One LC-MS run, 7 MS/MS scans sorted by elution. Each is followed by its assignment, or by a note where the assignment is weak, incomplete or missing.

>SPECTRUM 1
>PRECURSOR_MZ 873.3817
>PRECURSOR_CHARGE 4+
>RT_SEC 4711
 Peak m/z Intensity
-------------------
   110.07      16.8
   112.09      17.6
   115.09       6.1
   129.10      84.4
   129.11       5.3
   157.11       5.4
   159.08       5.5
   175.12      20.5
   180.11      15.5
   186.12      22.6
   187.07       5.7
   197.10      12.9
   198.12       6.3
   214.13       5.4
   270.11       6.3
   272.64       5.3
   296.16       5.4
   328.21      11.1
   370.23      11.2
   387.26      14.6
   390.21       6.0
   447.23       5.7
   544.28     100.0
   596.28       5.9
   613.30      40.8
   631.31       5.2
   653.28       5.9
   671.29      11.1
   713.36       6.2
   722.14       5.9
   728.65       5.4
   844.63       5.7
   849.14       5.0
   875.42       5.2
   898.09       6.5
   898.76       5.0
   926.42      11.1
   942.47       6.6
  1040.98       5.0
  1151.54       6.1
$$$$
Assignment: ADTEGKS(ph)PSHSSSNRPFTPPTSTGGSKS(ph)PGSAGR with an M+1 precursor (unlikely, 30%); else ADTEGKS(ph)PSHSSSNRPFTPPTSTGGS(ph)KSPGSAGR with an M+1 precursor (unlikely, 10%); else ADTEGKSPSHSSSNRPFT(ph)PPTSTGGSKS(ph)PGSAGR with an M+1 precursor (unlikely, 10%)
Positional isomers that this scan does not fully resolve.
Observed mass: 3489.498 Da (M+1 peak)
Fragment ions for the first candidate: imm. H (110.07); imm. R-NH3 (112.09); y1-H2O (157.11); a2 (159.08); y1 (175.12); internal GK (186.12); b2 (187.07); y2-H2O (214.13); b3-H2O (270.11); y6++ (272.64); internal TPP (296.16); y4 (390.21); y5 (447.23); y6 (544.28); y7-H3PO4 (613.30); b7-H3PO4 (671.29); y16-H3PO4++ (713.36); y11-H3PO4 (942.47)

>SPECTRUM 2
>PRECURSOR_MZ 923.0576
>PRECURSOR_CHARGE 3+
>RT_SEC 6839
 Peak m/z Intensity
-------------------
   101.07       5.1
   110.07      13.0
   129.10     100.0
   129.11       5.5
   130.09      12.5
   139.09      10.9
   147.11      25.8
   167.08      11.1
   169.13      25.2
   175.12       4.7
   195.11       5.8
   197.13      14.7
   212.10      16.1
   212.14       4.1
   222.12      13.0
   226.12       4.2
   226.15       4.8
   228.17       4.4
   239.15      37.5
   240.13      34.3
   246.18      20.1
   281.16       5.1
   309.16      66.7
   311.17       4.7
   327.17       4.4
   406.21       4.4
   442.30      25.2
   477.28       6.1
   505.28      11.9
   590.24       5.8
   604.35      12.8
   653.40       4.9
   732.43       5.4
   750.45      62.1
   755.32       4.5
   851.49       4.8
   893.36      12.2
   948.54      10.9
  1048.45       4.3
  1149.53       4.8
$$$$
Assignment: QKSNS(ph)QSDSHDEEVS(ph)PTPPNPVVK with an M+1 precursor (unlikely, 25%); else QKSNSQSDS(ph)HDEEVS(ph)PTPPNPVVK with an M+1 precursor (unlikely, 20%); else QKSNSQS(ph)DSHDEEVS(ph)PTPPNPVVK with an M+1 precursor (unlikely, 20%); else QKS(ph)NSQSDSHDEEVS(ph)PTPPNPVVK with an M+1 precursor (unlikely, 10%)
Positional isomers that this scan does not fully resolve.
Observed mass: 2766.151 Da (M+1 peak)
Fragment ions for the first candidate: a1 (101.07); imm. H (110.07); y1-H2O (129.10); y1-NH3 (130.09); y1 (147.11); internal PV-CO (169.13); internal PP (195.11); internal PV (197.13); internal PN (212.10); y2-H2O (228.17); b2-H2O (239.15); b2-NH3 (240.13); y2 (246.18); internal PPN (309.16); internal NPV (311.17); b3-NH3 (327.17); internal PPNP (406.21); y4 (442.30); internal PPNPV (505.28); internal PPNPVV (604.35); y6 (653.40); y7 (750.45); y8 (851.49); y9 (948.54)

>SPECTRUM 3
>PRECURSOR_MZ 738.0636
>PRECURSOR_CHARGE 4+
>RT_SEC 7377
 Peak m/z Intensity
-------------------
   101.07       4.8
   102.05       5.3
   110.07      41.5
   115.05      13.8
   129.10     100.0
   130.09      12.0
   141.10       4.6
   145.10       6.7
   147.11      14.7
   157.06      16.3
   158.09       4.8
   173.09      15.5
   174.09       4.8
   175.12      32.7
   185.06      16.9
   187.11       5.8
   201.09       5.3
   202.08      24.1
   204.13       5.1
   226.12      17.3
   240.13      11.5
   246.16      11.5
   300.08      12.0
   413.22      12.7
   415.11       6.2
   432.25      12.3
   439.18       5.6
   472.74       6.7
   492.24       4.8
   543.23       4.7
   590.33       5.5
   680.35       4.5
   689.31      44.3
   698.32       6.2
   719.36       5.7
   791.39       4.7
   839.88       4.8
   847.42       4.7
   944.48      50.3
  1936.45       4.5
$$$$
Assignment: SNDDLDVS(ph)ESKGC(cam)MEEKPQEVQTSR with an M+1 precursor (possible, 55%); else SNDDLDVSES(ph)KGC(cam)MEEKPQEVQTSR with an M+1 precursor (unlikely, 35%)
Positional isomers that this scan does not fully resolve.
Source protein: NAD-dependent protein deacetylase sirtuin-1 (SIRT1, Q96EB6)
Observed mass: 2948.225 Da (M+1 peak)
Fragment ions for the first candidate: imm. Q (101.07); imm. E (102.05); y1-NH3 (158.09); a2 (174.09); y1 (175.12); b2-NH3 (185.06); b2 (202.08); b3-NH3 (300.08); b4-NH3 (415.11); y8++ (472.74); y5 (590.33); y6 (719.36); y14++ (839.88); y7 (847.42); y8 (944.48)

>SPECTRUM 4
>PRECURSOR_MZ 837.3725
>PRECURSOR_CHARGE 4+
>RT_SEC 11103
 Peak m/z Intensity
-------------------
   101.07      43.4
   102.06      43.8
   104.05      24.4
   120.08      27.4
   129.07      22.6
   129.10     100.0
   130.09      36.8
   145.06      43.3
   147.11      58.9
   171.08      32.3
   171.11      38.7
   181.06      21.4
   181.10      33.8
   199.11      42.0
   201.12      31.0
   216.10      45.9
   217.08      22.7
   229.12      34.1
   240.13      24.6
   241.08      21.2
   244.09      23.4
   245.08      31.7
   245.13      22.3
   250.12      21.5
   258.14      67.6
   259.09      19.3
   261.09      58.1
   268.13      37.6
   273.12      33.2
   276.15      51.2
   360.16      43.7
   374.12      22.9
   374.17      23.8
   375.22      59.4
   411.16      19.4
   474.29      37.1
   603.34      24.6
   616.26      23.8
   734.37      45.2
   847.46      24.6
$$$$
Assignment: SGAGSS(ph)PETKEQNSALPTSSQDEELMEVVEK with an M+2 precursor (possible, 40%); else SGAGSSPETKEQNS(ph)ALPTSSQDEELMEVVEK with an M+2 precursor (unlikely, 15%); else SGAGSSPET(ph)KEQN(deam)SALPTSSQDEELMEVVEK with an M+1 precursor (unlikely, 5%); else SGAGSSPET(ph)KEQNSALPTSSQDEELMEVVEK with an M+2 precursor (unlikely, 5%)
Observed mass: 3345.461 Da (M+2 peak)
Fragment ions for the first candidate: imm. Q (101.07); imm. E (102.06); imm. M (104.05); internal GA (129.07); y1-H2O (129.10); y1-NH3 (130.09); b2 (145.06); y1 (147.11); internal PT-CO (171.11); internal PT-H2O (181.10); internal PT (199.11); internal EV-CO (201.12); b3 (216.10); internal DE-CO (217.08); internal EV (229.12); internal EE-H2O (241.08); internal QD (244.09); internal DE (245.08); internal LM (245.13); y2-H2O (258.14); internal EE (259.09); internal ME (261.09); b4 (273.12); y2 (276.15); internal MEV (360.16); internal DEE (374.12); internal ELM (374.17); y3 (375.22); y4 (474.29); y5 (603.34); internal PTSSQD (616.26); y6 (734.37); y7 (847.46)

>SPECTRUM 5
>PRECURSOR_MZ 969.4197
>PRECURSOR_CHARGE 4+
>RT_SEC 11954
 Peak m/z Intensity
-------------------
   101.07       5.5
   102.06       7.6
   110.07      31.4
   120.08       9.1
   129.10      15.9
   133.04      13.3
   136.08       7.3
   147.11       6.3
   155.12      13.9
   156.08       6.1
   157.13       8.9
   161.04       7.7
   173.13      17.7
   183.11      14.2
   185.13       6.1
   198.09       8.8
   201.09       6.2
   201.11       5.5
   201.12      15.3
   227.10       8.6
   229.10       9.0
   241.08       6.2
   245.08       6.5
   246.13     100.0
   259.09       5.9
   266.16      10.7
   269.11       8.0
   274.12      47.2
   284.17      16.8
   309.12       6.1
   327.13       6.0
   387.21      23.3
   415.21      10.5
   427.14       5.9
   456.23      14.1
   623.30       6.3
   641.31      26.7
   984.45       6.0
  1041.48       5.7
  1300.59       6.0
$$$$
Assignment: C(cam)LLSIEDEES(ph)QQS(ph)ILSSLENHSQQSTQPEMHK with an M+2 precursor (unlikely, 25%); else C(cam)LLS(ph)IEDEESQQS(ph)ILSSLENHSQQSTQPEMHK with an M+2 precursor (unlikely, 25%); else C(cam)LLS(ph)IEDEES(ph)QQSILSSLENHSQQSTQPEMHK with an M+2 precursor (unlikely, 20%)
Positional isomers that this scan does not fully resolve.
Observed mass: 3873.650 Da (M+2 peak)
Fragment ions for the first candidate: imm. Q (101.07); imm. E (102.06); imm. H (110.07); y1-H2O (129.10); a1 (133.04); y1 (147.11); internal LS-CO (173.13); internal LS-H2O (183.11); internal LS (201.12); internal PE (227.10); internal EE-H2O (241.08); internal ED (245.08); a2 (246.13); internal EE (259.09); y2-H2O (266.16); internal MH (269.11); b2 (274.12); y2 (284.17); b3 (387.21); y3 (415.21); b4-H2O (456.23); y5-H2O (623.30); y5 (641.31); y17++ (984.45); y11 (1300.59)

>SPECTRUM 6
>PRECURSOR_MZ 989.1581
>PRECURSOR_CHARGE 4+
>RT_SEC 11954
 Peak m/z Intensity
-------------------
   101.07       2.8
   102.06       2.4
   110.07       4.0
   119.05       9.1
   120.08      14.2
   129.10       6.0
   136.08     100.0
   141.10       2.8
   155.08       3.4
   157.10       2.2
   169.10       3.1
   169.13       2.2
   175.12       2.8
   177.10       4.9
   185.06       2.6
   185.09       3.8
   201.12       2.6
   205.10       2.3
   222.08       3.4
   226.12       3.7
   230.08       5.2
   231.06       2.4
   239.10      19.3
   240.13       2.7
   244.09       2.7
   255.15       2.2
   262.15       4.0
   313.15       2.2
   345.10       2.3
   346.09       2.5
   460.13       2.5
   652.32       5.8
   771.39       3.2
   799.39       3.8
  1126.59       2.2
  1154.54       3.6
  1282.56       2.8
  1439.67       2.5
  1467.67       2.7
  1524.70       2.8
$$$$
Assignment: GFGSFRFPSGNQGGAGPSQGSGGGTGGS(ph)VYTEDNDDDLYG with an M+2 precursor (unlikely, 15%); else GFGSFRFPSGNQGGAGPS(ph)QGSGGGTGGSVYTEDNDDDLYG with an M+2 precursor (unlikely, 15%); else GFGSFRFPSGNQGGAGPSQGS(ph)GGGTGGSVYTEDNDDDLYG with an M+2 precursor (unlikely, 10%); else GFGSFRFPSGNQGGAGPSQGSGGGTGGSVYT(ph)EDNDDDLYG with an M+2 precursor (unlikely, 5%)
Positional isomers that this scan does not fully resolve.
Observed mass: 3952.603 Da (M+2 peak)
Fragment ions for the first candidate: imm. Q (101.07); imm. E (102.06); imm. F (120.08); imm. Y (136.08); internal GP (155.08); internal PS-CO (157.10); a2 (177.10); internal PS (185.09); b2 (205.10); internal AGP (226.12); internal DN (230.08); internal DD (231.06); y2 (239.10); internal PSQ (313.15); internal DND (345.10); internal DDD (346.09); internal DNDD (460.13); b6 (652.32); a7 (771.39); b7 (799.39); b11 (1154.54); a15 (1439.67); b15 (1467.67); b16 (1524.70)

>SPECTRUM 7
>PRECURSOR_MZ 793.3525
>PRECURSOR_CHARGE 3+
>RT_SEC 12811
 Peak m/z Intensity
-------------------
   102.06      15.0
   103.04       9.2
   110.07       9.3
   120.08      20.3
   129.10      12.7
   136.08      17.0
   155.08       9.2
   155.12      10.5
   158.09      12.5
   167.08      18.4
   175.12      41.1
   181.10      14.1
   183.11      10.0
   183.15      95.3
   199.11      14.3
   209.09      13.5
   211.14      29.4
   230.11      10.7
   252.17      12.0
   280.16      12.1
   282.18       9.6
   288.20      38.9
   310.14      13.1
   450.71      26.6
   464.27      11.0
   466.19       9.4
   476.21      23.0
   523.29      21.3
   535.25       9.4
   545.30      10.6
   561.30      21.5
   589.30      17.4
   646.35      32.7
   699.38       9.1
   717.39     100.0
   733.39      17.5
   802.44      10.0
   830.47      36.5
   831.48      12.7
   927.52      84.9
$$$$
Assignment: EPT(ph)PSIAS(ph)DIS(ph)LPIATQELR (unlikely, 35%); else EPT(ph)PS(ph)IASDIS(ph)LPIATQELR (unlikely, 25%); else EPT(ph)PS(ph)IAS(ph)DISLPIATQELR (unlikely, 10%); else EPTPS(ph)IAS(ph)DIS(ph)LPIATQELR (unlikely, 10%)
Positional isomers that this scan does not fully resolve.
Source protein: Extended synaptotagmin-2 (ESYT2, A0FGR8)
Observed mass: 2377.036 Da
Fragment ions for the first candidate: a1 (102.06); y1-NH3 (158.09); y1 (175.12); internal LP-CO (183.15); a2 (199.11); b2-H2O (209.09); internal LP (211.14); internal TQ (230.11); internal PIA (282.18); y2 (288.20); b3-H3PO4 (310.14); y8++ (464.27); y4 (545.30); y5 (646.35); y6-H2O (699.38); y6 (717.39); y7 (830.47); y8 (927.52)

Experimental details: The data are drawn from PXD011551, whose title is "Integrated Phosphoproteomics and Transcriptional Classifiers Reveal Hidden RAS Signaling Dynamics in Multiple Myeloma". The sample comes from Homo sapiens. Cells lysed in guanidine HCl, trypsin digested, desalted on C18, phosphopeptides enriched by Fe3+-IMAC; nanoLC 3.5 h gradient on C18, Q Exactive Plus, data-dependent HCD, label-free. For digestion, trypsin was used. Note that the data were acquired on Q Exactive Plus with HCD fragmentation.